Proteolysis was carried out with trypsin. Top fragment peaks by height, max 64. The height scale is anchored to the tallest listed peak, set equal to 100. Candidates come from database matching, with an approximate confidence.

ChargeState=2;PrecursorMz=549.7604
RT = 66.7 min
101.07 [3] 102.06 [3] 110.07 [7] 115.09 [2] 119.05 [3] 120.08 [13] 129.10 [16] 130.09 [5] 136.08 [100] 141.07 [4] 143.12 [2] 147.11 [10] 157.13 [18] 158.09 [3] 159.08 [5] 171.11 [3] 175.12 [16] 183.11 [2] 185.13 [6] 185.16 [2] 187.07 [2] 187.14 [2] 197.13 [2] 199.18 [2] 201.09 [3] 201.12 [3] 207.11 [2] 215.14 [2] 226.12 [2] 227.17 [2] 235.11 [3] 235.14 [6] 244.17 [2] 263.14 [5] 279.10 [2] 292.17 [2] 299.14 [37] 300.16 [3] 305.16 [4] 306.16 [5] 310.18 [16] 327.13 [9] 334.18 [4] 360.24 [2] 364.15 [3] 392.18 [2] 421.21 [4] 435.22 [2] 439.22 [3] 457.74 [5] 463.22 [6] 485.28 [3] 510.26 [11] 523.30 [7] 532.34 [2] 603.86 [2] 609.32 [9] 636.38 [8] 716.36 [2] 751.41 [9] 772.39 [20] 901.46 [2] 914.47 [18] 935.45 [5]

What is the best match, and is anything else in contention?
1. YYYVAEYK: 0.99

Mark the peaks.
| m/z | ion |
|---|---|
| 102.06 | imm. E |
| 129.10 | y1-H2O |
| 130.09 | y1-NH3 |
| 136.08 | imm. Y |
| 143.12 | int VA-CO |
| 147.11 | y1 |
| 171.11 | int VA |
| 201.09 | int AE |
| 235.14 | int YV-CO |
| 263.14 | int YV |
| 292.17 | y2-H2O |
| 299.14 | a2 |
| 300.16 | int VAE |
| 310.18 | y2 |
| 327.13 | b2 |
| 334.18 | int YVA |
| 364.15 | int AEY |
| 421.21 | y3-H2O |
| 439.22 | y3 |
| 463.22 | int YVAE |
| 510.26 | y4 |
| 609.32 | y5 |
| 772.39 | y6 |
| 935.45 | y7 |

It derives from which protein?
NADH dehydrogenase [ubiquinone] 1 alpha subcomplex assembly factor 2 (Ndufaf2, Q59J78), residues 32 to 39.

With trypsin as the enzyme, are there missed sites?
The peptide contains none.

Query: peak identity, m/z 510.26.
m/z: 510.26 | Ion: y4 | Description: the last 4 residues (AEYK), charge 1+